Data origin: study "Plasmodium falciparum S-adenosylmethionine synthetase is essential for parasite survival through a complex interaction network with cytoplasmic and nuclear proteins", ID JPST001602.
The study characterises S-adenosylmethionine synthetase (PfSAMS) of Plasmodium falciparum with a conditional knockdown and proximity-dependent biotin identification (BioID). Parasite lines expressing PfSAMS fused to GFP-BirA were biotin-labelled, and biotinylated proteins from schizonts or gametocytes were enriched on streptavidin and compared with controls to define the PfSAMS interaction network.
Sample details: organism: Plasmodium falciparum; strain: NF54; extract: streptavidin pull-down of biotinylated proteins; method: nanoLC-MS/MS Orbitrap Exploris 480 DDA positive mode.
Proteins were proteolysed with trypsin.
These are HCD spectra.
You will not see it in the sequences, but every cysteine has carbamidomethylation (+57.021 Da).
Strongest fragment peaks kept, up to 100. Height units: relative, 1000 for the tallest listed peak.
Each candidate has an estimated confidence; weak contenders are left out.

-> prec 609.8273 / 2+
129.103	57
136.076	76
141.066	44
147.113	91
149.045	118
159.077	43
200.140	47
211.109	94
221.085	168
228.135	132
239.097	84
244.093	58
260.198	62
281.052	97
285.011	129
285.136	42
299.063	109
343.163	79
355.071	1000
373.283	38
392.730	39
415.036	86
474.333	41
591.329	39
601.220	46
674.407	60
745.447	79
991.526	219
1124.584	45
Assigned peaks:
y1	147.113
y2	260.198
y3	373.283
y4	474.333
y6	674.407
y7	745.447
y9	991.526
b2	228.135
b3	343.163
y1-H2O	129.103
b2-NH3	211.109
a2	200.140
Likeliest peptide: VQDMAAETILK [firm, 99%]
PTMs: none
Molecular formula: C52H91N13O18S
Neutral mass: 1217.640 Da
Residues whose order the peaks leave open: V1-Q2, A6-E7